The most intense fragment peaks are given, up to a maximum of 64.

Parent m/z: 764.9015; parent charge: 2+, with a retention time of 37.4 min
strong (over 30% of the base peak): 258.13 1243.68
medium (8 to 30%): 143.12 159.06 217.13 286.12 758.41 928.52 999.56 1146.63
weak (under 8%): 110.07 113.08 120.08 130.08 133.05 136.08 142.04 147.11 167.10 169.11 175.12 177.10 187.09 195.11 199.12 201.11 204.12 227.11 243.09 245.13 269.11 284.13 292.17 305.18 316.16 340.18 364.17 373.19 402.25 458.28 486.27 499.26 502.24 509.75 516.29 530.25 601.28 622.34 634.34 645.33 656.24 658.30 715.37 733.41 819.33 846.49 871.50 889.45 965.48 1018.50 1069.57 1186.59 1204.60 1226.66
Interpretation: (+26)-VC(cam)PFAGILENGAVR
Chance of being right: 85%
Error: +1.1 ppm
Intensity explained: 75%
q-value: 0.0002
Neutral mass: 1527.788 Da
Residues the ladder does not order: V1-C2, G11-V13
What each peak is: y1 at 175.12, y4 at 402.25, y5 at 516.29, y6 at 645.33, y7 at 758.41, y8 at 871.50, y9 at 928.52, y10 at 999.56, y11 at 1146.63, y12 at 1243.68, y12++ at 622.34, b2 at 286.12, b4 at 530.25, b5 at 601.28, b6 at 658.30, y5-NH3 at 499.26, y12-NH3 at 1226.66, a2 at 258.13, internal-PF-CO at 217.13, internal-PF at 245.13, internal-PFA at 316.16, internal-PFAG at 373.19, internal-PFAGI at 486.27, F immonium at 120.08

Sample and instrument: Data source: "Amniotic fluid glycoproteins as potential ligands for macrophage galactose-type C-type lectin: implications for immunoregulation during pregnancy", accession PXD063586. The material is from Homo sapiens. Recorded for this sample: material: amniotic fluid. The protease used was trypsin. Instrument: Orbitrap Exploris 480.